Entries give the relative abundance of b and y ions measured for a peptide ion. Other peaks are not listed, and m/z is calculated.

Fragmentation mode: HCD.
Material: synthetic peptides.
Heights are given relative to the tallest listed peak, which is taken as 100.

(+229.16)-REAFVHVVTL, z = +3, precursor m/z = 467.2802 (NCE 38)
132.102: 4 (y1)
233.150: 11 (y2)
367.213: 6 (b4 2+)
416.748: 32 (b5 2+)
485.277: 100 (b6 2+)
534.811: 9 (b7 2+)
733.419: 5 (b4)
832.488: 22 (b5)
969.547: 2 (b6)

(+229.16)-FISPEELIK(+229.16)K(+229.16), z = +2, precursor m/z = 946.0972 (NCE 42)
376.276: 39 (y1)
377.239: 100 (b1)
490.323: 40 (b2)
577.355: 29 (b3)
733.534: 27 (y2)
803.450: 11 (b5)
846.618: 11 (y3)
932.493: 17 (b6)
959.702: 10 (y4)
1045.577: 12 (b7)
1088.744: 5 (y5)
1158.661: 12 (b8)
1314.840: 16 (y7)
1401.872: 14 (y8)

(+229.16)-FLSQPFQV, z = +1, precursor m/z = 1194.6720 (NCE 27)
246.145: 2 (y2)
377.239: 10 (b1)
490.266: 10 (y4)
490.323: 17 (b2)
577.355: 18 (b3)
618.325: 3 (y5)
705.413: 100 (b4)
802.466: 3 (b5)
818.441: 2 (y7)
949.534: 14 (b6)
1077.593: 23 (b7)

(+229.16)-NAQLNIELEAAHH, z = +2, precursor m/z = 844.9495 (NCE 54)
156.077: 100 (y1)
293.136: 2 (y2)
339.172: 4 (y6 2+)
344.213: 76 (b1)
415.250: 64 (b2)
543.309: 95 (b3)
656.393: 25 (b4)
770.436: 40 (b5)
883.520: 4 (b6)
1012.562: 3 (b7)

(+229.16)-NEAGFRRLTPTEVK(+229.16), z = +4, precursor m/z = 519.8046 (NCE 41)
238.176: 3 (y2 2+)
344.213: 20 (b1)
354.200: 16 (b7 3+)
376.276: 100 (y1)
401.747: 4 (y5 2+)
425.577: 4 (b9 3+)
452.746: 4 (b6 2+)
473.256: 59 (b2)
475.344: 65 (y2)
491.611: 5 (b11 3+)
492.635: 2 (y10 3+)
511.642: 2 (y11 3+)
530.796: 5 (b7 2+)
534.625: 16 (b12 3+)
535.321: 42 (y12 3+)
544.293: 6 (b3)
567.648: 3 (b13 3+)
578.335: 3 (y13 3+)
586.864: 2 (y8 2+)
601.314: 7 (b4)
604.387: 32 (y3)
686.388: 3 (b10 2+)
705.434: 17 (y4)
736.912: 2 (b11 2+)
748.383: 2 (b5)
801.433: 6 (b12 2+)
802.487: 14 (y5)
850.968: 2 (b13 2+)
903.535: 1 (y6)

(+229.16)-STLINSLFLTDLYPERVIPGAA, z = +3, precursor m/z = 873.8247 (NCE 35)
161.092: 5 (y2)
218.114: 8 (y3)
315.166: 100 (y4)
317.202: 6 (b1)
418.250: 8 (b2)
428.250: 4 (y5)
531.334: 36 (b3)
644.418: 44 (b4)
758.461: 33 (b5)
812.462: 5 (y8)
845.493: 40 (b6)
909.515: 64 (y9)
958.577: 43 (b7)
1047.078: 23 (b16 2+)
1072.579: 32 (y10)
1096.612: 35 (b17 2+)
1105.646: 27 (b8)
1153.154: 11 (b18 2+)
1185.663: 15 (y11)
1218.729: 6 (b9)
1300.690: 11 (y12)
1401.737: 9 (y13)
1434.804: 11 (b11)

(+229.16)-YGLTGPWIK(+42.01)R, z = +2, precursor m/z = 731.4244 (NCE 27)
175.119: 100 (y1)
345.224: 11 (y2)
393.234: 82 (b1)
450.255: 26 (b2)
458.309: 8 (y3)
563.339: 69 (b3)
644.369: 12 (b9 2+)
664.387: 54 (b4)
721.408: 38 (b5)
741.441: 27 (y5)
798.462: 45 (y6)
899.510: 43 (y7)
1004.540: 21 (b7)
1012.594: 11 (y8)
1069.615: 50 (y9)
1287.730: 40 (b9)

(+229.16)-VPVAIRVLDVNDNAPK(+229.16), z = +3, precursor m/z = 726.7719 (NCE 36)
237.168: 4 (y2 2+)
329.239: 100 (b1)
376.276: 15 (y1)
426.291: 2 (b2)
433.295: 9 (b6 2+)
473.328: 72 (y2)
482.829: 1 (b7 2+)
525.360: 6 (b3)
539.371: 2 (b8 2+)
544.366: 12 (y3)
596.397: 12 (b4)
596.884: 49 (b9 2+)
646.419: 2 (b10 2+)
658.409: 28 (y4)
703.440: 3 (b11 2+)
709.481: 4 (b5)
760.954: 25 (b12 2+)
773.435: 5 (y5)
817.975: 8 (b13 2+)
827.478: 1 (y13 2+)
853.494: 5 (b14 2+)
877.012: 1 (y14 2+)
887.478: 5 (y6)
925.539: 61 (y15 2+)
986.547: 13 (y7)
1101.574: 2 (y8)
1313.726: 1 (y10)